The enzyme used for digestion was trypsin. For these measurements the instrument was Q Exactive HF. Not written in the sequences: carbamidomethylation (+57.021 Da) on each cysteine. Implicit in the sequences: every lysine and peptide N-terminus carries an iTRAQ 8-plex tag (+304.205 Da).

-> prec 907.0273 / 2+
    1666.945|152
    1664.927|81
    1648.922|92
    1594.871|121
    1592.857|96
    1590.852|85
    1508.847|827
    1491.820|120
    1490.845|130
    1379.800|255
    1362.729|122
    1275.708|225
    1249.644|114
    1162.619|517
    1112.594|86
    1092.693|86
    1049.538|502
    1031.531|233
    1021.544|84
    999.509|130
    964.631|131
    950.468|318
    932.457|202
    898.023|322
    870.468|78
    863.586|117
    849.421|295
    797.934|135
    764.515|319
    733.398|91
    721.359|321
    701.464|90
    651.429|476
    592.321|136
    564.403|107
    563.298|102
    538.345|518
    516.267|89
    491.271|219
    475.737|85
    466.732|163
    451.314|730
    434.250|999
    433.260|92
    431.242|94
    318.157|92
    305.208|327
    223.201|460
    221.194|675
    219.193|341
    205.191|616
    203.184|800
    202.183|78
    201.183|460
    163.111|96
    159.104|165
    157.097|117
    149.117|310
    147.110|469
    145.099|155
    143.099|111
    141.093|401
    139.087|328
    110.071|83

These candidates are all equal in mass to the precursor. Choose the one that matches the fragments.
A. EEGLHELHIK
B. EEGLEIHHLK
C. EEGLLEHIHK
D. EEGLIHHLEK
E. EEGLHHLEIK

A fits best. Totals of matched b and y ions: 12 for A, 10 for B, 8 for C, 6 for D and 9 for E.

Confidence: 0.99
Peaks accounted for:
imm(H) 110.07
b1 434.25
y1 451.31
b2 563.30
y2 564.40
a3 592.32
y3 701.46
b4 733.40
b5 870.47
prec-H2O++ 898.02
b6 999.51
b7 1112.59
b8 1249.64
b9 1362.73
y9 1379.80